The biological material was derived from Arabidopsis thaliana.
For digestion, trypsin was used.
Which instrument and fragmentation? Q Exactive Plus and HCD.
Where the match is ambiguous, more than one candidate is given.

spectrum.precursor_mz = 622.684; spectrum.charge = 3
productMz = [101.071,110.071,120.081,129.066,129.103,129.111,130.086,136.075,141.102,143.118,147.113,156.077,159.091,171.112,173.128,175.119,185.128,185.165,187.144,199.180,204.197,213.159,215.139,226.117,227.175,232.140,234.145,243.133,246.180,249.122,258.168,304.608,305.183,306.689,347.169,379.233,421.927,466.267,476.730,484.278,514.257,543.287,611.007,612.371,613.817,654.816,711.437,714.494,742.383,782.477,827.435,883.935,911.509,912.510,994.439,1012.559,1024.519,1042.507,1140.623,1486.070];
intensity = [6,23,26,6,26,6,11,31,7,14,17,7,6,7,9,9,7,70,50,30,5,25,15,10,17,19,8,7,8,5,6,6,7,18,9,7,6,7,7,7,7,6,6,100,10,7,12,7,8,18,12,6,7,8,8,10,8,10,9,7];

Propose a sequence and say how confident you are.
VLGDVK[+114.0429]QTEAVPPIASK [confident, 99%]

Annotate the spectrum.
ion	m/z
immonium Q	101.071
y1-H2O+	129.103
y1-NH3+	130.086
internal-LG-CO	143.118
y1+	147.113
internal-LG	171.112
internal-IA	185.128
a2+	185.165
b2+	213.159
y2+	234.145
y3+	305.183
y6++	306.689
internal-PPIA	379.233
b5-H2O+	466.267
b5+	484.278
internal-GDVK[+114.0429]	514.257
y6+	612.371
y7+	711.437
y8+	782.477
y15++	827.435
y9+	911.509
y10+	1012.559
y11+	1140.623

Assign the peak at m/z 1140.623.
What appears at m/z 1140.623 is y11+, namely the last 11 residues (QTEAVPPIASK), charge 1+.

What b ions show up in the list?
b2 and b5.

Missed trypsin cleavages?
Zero.